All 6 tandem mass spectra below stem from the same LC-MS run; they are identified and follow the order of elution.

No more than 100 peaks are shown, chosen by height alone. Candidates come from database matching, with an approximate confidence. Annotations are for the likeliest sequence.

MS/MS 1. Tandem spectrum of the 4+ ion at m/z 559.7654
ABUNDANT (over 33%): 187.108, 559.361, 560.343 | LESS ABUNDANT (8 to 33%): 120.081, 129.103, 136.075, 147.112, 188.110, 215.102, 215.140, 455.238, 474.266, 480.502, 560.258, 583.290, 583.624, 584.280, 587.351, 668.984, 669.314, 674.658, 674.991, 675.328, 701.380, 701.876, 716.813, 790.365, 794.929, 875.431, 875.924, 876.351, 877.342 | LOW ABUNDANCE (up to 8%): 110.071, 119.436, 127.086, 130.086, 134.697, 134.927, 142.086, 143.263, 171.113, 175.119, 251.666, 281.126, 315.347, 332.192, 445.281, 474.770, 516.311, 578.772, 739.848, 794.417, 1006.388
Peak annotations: 147.112 y(1), 332.192 y(3), 445.281 y(4), 516.311 y(5), 587.351 y(6), 701.380 y(13)++, 794.417 y(15)++, 674.658 y(19)+++, 215.102 b(2), 129.103 y(1)-H2O, 130.086 y(1)-NH3, 187.108 a(2), 188.110 a(2) isotope, 674.991 y(19)+++ isotope, 675.328 y(19)+++ 2nd isotope, 701.876 y(13)++ isotope
Candidate: DVGDTC(+58.01)SVGKKDEEQAALGQK
How sure: strong, 90%
Share of listed intensity explained: 37% | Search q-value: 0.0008

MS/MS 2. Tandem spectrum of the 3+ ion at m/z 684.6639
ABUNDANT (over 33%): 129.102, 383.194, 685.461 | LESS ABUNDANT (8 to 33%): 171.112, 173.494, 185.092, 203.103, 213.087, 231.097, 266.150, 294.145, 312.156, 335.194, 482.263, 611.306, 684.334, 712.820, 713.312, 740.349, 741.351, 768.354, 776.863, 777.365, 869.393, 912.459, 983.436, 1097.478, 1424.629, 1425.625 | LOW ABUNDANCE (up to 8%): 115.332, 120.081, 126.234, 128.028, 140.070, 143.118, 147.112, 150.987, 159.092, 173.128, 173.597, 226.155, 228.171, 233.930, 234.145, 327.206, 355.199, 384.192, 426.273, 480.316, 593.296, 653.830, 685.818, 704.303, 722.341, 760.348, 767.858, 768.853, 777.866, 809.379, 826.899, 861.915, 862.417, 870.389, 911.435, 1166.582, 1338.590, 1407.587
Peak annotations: 147.112 y(1), 234.145 y(2), 335.194 y(3), 482.263 y(4), 611.306 y(5), 740.349 y(6), 869.393 y(7), 983.436 y(8), 1097.478 y(9), 1424.629 y(12), 712.820 y(12)++, 776.863 y(13)++, 861.915 y(15)++, 231.097 b(2), 129.102 y(1)-H2O, 593.296 y(5)-H2O, 722.341 y(6)-H2O, 1407.587 y(12)-NH3, 704.303 y(12)-NH3++, 767.858 y(13)-H2O++, 768.354 y(13)-NH3++, 213.087 b(2)-H2O, 312.156 b(3)-H2O, 383.194 b(4)-H2O, 1166.582 b(11)-NH3, 203.103 a(2), 143.118 int(VA-CO), 171.112 int(VA), 226.155 int(KP), 228.171 int(VK), 327.206 int(KPT), 426.273 int(VKPT), 120.081 F immonium, 741.351 y(6) isotope, 768.853 y(13)-NH3++ isotope, 777.365 y(13)++ isotope, 777.866 y(13)++ 2nd isotope, 862.417 y(15)++ isotope, 870.389 y(7) isotope, 1425.625 y(12) isotope
Candidate: ETVAVKPTENNEEEFTSK
How sure: very strong, 99%
Share of listed intensity explained: 63% | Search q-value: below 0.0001

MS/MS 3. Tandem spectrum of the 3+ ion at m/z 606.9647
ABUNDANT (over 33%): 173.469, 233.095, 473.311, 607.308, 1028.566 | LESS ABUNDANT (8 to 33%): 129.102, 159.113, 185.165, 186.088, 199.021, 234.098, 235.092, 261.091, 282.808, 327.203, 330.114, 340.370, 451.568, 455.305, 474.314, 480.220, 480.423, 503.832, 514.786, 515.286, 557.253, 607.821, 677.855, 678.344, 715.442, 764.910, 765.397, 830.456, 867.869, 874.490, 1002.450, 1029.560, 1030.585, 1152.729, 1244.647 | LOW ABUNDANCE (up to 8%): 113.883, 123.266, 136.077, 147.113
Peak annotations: 147.113 y(1), 473.311 y(4), 715.442 y(6), 830.456 y(7), 1028.566 y(9), 514.786 y(9)++, 1244.647 y(11), 261.091 b(2), 129.102 y(1)-H2O, 455.305 y(4)-H2O, 677.855 y(12)-H2O++, 678.344 y(12)-NH3++, 330.114 b(3)-H2O, 233.095 a(2), 327.203 int(PTK), 234.098 a(2) isotope, 474.314 y(4) isotope, 515.286 y(9)++ isotope, 1029.560 y(9) isotope
Candidate: C(+58.01)VSVQTDPTDEIPTKK
How sure: strong, 90%
Share of listed intensity explained: 50% | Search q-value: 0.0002

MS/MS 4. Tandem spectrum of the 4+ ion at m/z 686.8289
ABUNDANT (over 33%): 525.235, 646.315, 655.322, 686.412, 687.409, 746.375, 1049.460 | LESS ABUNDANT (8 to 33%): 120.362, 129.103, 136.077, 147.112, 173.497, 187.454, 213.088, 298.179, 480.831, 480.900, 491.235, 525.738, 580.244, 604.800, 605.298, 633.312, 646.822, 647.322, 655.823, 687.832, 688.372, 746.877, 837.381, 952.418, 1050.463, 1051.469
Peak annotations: 147.112 y(1), 580.244 y(6), 837.381 y(9), 952.418 y(10), 1049.460 y(11), 525.235 y(11)++, 491.235 b(9)++, 604.800 b(11)++, 655.322 b(12)++, 129.103 y(1)-H2O, 646.315 b(12)-H2O++, 746.375 b(14)-H2O++, 213.088 int(PD), 136.077 Y immonium, 525.738 y(11)++ isotope, 605.298 b(11)++ isotope, 646.822 b(12)-H2O++ isotope, 647.322 b(12)-H2O++ 2nd isotope, 655.823 b(12)++ isotope, 746.877 b(14)-H2O++ isotope, 1050.463 y(11) isotope, 1051.469 y(11) 2nd isotope
Candidate: TNHIGHTGYLNTVTVSPDGSLC(+58.01)ASGGK
How sure: strong, 90%
Share of listed intensity explained: 64% | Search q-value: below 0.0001

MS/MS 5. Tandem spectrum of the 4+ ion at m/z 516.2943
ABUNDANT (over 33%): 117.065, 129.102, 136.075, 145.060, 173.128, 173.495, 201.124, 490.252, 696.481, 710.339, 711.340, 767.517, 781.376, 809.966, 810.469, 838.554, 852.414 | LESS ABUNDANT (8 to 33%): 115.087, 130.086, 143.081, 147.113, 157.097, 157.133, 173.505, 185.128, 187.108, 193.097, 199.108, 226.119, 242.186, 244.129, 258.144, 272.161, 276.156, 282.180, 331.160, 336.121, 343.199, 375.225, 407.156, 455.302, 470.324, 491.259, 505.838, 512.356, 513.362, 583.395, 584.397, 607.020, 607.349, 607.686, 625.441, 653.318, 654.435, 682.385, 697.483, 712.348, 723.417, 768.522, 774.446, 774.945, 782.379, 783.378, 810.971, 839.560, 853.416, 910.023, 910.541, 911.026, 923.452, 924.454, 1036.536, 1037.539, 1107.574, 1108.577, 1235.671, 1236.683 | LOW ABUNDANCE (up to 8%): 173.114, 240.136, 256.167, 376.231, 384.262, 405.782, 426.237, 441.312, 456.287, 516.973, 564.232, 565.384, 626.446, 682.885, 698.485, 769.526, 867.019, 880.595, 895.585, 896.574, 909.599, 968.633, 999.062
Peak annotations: 147.113 y(1), 276.156 y(2), 375.225 y(3), 490.252 y(4), 653.318 y(5), 710.339 y(6), 781.376 y(7), 852.414 y(8), 923.452 y(9), 1036.536 y(10), 1107.574 y(11), 1235.671 y(12), 682.385 y(13)++, 774.446 y(15)++, 809.966 y(16)++, 910.023 y(18)++, 607.020 y(18)+++, 145.060 b(2), 244.129 b(3), 331.160 b(4), 129.102 y(1)-H2O, 130.086 y(1)-NH3, 258.144 y(2)-H2O, 226.119 b(3)-H2O, 426.237 b(5)-H2O, 117.065 a(2), 115.087 int(AA-CO), 143.081 int(AA), 157.097 int(GV), 157.133 int(LA-CO), 173.128 int(SL-CO), 185.128 int(LA), 187.108 int(VS), 201.124 int(SL), 242.186 int(LK), 256.167 int(LAA), 272.161 int(SLA), 336.121 int(GYD), 343.199 int(SLAA), 384.262 int(AALK), 407.156 int(AGYD), 136.075 Y immonium, 376.231 y(3) isotope, 491.259 y(4) isotope, 607.349 y(18)+++ isotope, 607.686 y(18)+++ 2nd isotope, 682.885 y(13)++ isotope, 711.340 y(6) isotope, 712.348 y(6) 2nd isotope, 774.945 y(15)++ isotope, 782.379 y(7) isotope, 783.378 y(7) 2nd isotope, 810.469 y(16)++ isotope, 810.971 y(16)++ 2nd isotope, 853.416 y(8) isotope, 924.454 y(9) isotope, 1037.539 y(10) isotope, 1108.577 y(11) isotope, 1236.683 y(12) isotope
Candidate: SGVSLAALKKALAAAGYDVEK
How sure: very strong, 99%
Share of listed intensity explained: 72% | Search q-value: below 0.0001

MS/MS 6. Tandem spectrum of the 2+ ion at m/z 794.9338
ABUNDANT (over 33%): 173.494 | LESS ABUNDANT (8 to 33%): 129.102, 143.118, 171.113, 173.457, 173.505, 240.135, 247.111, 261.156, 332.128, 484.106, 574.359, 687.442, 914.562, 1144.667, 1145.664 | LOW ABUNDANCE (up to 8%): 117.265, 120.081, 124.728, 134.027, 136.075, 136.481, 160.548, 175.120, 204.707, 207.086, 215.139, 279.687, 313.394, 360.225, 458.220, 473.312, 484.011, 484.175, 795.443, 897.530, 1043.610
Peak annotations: 261.156 y(2), 360.225 y(3), 473.312 y(4), 574.359 y(5), 687.442 y(6), 914.562 y(8), 1043.610 y(9), 1144.667 y(10), 171.113 b(2), 332.128 b(3), 129.102 y(1)-H2O, 143.118 a(2), 1145.664 y(10) isotope
Candidate: VAC(+58.01)ITEQVLTLVNK
How sure: very strong, 99%
Share of listed intensity explained: 37% | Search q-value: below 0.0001

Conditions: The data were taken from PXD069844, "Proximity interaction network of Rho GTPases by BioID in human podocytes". Organism: Homo sapiens. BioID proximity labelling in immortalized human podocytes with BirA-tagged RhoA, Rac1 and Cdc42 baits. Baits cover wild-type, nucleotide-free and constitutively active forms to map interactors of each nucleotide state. The sample: material: immortalized podocytes, streptavidin pulldown. Digested with trypsin. MS used: Orbitrap Fusion.